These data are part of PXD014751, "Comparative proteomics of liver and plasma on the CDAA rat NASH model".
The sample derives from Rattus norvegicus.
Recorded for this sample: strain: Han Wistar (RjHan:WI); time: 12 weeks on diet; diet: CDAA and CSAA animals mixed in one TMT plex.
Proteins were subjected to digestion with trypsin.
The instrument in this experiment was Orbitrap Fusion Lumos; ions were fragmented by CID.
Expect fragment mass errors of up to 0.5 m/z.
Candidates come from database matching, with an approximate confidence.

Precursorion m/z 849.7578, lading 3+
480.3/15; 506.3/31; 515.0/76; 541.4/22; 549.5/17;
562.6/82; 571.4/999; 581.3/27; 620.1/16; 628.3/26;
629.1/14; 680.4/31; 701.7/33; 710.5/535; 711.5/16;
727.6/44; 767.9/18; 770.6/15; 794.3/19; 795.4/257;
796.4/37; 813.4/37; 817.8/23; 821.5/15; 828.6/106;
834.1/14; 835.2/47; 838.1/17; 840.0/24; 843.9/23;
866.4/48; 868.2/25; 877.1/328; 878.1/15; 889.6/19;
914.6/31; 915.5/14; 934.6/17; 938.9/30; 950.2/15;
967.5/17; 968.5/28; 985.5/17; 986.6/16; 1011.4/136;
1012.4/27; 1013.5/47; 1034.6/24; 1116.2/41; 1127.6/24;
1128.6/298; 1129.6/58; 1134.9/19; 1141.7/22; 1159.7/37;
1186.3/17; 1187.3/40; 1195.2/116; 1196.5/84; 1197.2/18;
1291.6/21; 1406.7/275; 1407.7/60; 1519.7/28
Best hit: [+229.1629]-SYTVDAFDYDLPTGQISNRR (prob. 0.99)
Formula: C109[13C]4H172N29[15N]O37
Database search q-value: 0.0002
Protein match: Regucalcin (Rgn, Q03336)
Protein positions: 172-191
Organism: Rattus norvegicus
Matched peaks:
| m/z | ion |
|---|---|
| 571.4 | y10++ |
| 710.5 | y12++ |
| 877.1 | y15++ |
| 1128.6 | b8 |
| 1406.7 | b10 |
| 795.4 | b5 |
| 1011.4 | y9-NH3 |
| 562.6 | y10-H2O++ or y10-NH3++ |
| 515.0 | y9++ |
| 1407.7 | b10 isotope |
| 1129.6 | b8 isotope |
| 866.4 | b6 |
| 1013.5 | b7 |
| 1116.2 | y19++ |
| 1187.3 | b19++ |
| 796.4 | b5 isotope |
| 813.4 | y7-NH3 |
| 680.4 | b4 |
| 1519.7 | b11 |
| 581.3 | b3 |
| 1012.4 | y9-NH3 isotope |
| 1034.6 | y18++ |
| 1141.7 | y10 |
| 1291.6 | b9 |
| 480.3 | b2 |